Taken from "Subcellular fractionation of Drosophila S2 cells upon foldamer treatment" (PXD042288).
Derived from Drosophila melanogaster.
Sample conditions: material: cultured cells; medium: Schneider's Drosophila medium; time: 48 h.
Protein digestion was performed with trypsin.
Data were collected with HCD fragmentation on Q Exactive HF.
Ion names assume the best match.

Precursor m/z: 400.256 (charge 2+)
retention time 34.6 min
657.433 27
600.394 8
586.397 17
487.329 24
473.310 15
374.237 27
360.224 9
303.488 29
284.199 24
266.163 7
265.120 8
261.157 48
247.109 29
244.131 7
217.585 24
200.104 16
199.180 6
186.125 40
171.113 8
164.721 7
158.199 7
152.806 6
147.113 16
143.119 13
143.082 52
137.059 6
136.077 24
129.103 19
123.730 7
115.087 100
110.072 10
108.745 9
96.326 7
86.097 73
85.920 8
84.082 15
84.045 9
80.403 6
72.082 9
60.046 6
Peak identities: 84.08 is immonium K-NH3 | 86.10 is immonium L/I | 115.09 is a2 | 129.10 is y1-H2O | 143.08 is b2 | 143.12 is GL-CO internal | 147.11 is y1 | 171.11 is GL internal | 200.10 is b3 | 244.13 is y2-NH3 | 261.16 is y2 | 284.20 is GLL internal | 374.24 is y3 | 487.33 is y4 | 657.43 is y6
Best candidate: AAGLLLNK (near certain)
Modified residues: none | Formula: C36H66N10O10 | Cleavages seen: 6 of 7 | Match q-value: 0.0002 | Neutral mass: 798.497 Da | Residues whose order the peaks leave open: none